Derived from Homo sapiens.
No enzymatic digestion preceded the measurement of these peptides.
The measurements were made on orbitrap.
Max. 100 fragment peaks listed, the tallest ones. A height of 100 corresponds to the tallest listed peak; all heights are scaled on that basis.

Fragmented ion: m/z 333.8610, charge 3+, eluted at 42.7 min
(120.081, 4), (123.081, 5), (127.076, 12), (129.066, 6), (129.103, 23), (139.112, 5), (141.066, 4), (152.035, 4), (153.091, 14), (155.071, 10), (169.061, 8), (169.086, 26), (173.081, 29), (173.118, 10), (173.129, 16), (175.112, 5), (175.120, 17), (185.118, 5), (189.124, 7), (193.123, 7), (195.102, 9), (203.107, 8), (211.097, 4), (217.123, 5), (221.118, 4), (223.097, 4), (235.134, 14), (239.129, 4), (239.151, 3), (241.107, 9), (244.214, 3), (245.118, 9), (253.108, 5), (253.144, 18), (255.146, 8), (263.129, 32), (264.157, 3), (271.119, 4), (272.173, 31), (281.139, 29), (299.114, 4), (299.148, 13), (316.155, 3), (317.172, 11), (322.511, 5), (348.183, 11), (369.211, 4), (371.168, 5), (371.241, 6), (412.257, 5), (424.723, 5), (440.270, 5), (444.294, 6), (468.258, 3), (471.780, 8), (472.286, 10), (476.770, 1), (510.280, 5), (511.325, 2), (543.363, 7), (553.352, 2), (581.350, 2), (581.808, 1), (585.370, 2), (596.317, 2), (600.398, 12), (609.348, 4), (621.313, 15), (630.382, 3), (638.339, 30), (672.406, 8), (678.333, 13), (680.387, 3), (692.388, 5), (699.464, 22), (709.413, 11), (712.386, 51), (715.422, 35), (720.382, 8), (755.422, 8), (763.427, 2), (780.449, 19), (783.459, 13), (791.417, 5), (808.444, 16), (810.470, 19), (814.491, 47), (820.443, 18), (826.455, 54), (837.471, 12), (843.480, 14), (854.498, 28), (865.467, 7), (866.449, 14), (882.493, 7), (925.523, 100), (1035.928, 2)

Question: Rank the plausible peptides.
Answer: GQDRVRVAV [very high]

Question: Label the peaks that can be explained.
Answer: 169.061 -> b2-NH3, 189.124 -> y2, 348.183 -> b6-NH3++, 444.294 -> y4, 471.780 -> y8++, 543.363 -> y5, 699.464 -> y6, 712.386 -> b6, 814.491 -> y7, 854.498 -> a8, 865.467 -> b8-NH3, 882.493 -> b8, 925.523 -> y8-NH3

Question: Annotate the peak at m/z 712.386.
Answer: m/z 712.386 represents b6, namely the first 6 residues (GQDRVR), charge 1+.

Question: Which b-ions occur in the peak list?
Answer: b6 and b8.

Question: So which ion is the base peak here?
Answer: The peak at m/z 925.523 belongs to y8-NH3, i.e. the last 8 residues (QDRVRVAV), charge 1+ after loss of ammonia.